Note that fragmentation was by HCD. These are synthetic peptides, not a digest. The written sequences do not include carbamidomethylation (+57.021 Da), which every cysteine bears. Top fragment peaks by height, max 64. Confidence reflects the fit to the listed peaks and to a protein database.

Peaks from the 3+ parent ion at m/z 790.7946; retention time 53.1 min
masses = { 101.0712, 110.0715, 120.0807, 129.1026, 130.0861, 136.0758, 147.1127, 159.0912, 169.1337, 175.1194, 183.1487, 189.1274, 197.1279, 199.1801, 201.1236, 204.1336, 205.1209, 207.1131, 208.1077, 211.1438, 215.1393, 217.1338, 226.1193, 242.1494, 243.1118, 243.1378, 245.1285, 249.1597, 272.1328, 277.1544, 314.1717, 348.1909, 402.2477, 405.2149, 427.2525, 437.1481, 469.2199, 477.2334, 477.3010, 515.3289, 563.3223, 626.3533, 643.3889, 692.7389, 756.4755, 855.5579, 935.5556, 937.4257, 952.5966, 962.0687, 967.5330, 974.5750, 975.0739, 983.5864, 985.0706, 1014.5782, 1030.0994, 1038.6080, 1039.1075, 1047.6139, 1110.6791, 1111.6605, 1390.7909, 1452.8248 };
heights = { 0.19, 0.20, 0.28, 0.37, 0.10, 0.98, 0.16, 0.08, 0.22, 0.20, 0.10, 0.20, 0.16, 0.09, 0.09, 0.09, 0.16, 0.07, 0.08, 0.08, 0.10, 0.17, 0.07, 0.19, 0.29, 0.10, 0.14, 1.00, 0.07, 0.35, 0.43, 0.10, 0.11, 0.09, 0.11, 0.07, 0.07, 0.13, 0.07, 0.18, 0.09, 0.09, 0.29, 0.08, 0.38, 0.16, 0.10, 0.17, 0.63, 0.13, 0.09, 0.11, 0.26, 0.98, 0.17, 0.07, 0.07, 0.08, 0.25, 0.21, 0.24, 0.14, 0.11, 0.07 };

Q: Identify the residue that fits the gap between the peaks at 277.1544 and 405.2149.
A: The step is 128.0605; glutamine (Q) has residue mass 128.0586 and matches it.

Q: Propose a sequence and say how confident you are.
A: YIQPFLRQTIGTPVIQLLNR
Estimated confidence: 99%
Runners-up: none found

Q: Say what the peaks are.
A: 175.1194 y1 +R | 402.2477 y3 +LN | 515.3289 y4 +L | 643.3889 y5 +Q | 756.4755 y6 +I | 952.5966 y8 +PV | 983.5864 y17^2 | 1047.6139 y18^2 +Q | 277.1544 b2 +YI | 405.2149 b3 +Q | 985.0706 b17^2 | 272.1328 y2-NH3 | 974.5750 y17-H2O^2 | 975.0739 y17-NH3^2 | 1038.6080 y18-H2O^2 | 1039.1075 y18-NH3^2 | 249.1597 a2 | 169.1337 int(PV-CO) | 197.1279 int(PV) | 215.1393 int(TI) | 217.1338 int(PF-CO) | 226.1193 int(QP) | 242.1494 int(IQ) | 245.1285 int(PF) | 101.0712 imm Q | 120.0807 imm F | 136.0758 imm Y

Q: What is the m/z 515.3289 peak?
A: m/z 515.3289: y4, the last 4 residues (LLNR), charge 1+.

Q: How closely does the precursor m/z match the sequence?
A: By calculation the m/z is 790.7934, which means an error of +1.5 ppm.

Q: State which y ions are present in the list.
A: y1, y3, y4, y5, y6, y8, y17 and y18.

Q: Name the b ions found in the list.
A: b2, b3 and b17.